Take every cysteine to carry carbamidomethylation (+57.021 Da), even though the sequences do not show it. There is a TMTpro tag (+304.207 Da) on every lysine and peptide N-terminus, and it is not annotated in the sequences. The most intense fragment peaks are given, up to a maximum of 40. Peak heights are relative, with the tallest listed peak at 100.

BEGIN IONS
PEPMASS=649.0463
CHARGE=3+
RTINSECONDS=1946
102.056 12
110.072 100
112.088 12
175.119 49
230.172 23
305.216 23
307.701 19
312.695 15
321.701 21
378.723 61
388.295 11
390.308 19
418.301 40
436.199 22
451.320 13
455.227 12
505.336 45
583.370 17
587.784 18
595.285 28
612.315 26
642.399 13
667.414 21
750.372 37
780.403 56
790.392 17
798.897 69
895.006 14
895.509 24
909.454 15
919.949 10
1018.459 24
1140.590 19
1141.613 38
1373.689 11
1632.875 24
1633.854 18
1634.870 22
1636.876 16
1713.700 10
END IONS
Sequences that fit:
#1 IWKEPAPPNER, probability 99%
Modified residues: only the fixed ones | Theoretical neutral mass: 1944.1078 Da | Precursor error: +4.7 ppm | Share of listed intensity explained: 32% | Cleavages seen: 5 of 10 | Protein: Endoplasmic reticulum mannosyl-oligosaccharide 1,2-alpha-mannosidase (Man1b1, A2AJ15) | Position in protein: 198-208
Marked peaks: 102.06 (immonium E); 112.09 (immonium R-NH3); 175.12 (y1); 305.22 (whole tag); 390.31 (a1); 418.30 (b1); 455.23 (y8^2+); 583.37 (b4^2+); 595.29 (y5-NH3); 612.32 (y5); 667.41 (b6^2+); 780.40 (y7); 909.45 (y8)

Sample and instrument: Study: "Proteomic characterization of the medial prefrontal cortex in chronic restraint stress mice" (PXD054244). The sample was taken from Mus musculus. Medial prefrontal cortex lysed in SDS buffer with protease inhibitors, reduced with DTT, alkylated with iodoacetamide, acetone precipitated, digested, TMT labelled; LC-MS/MS on Orbitrap Fusion Lumos. Peptides were generated by digestion with trypsin. Mass spectrometer: Orbitrap Fusion Lumos.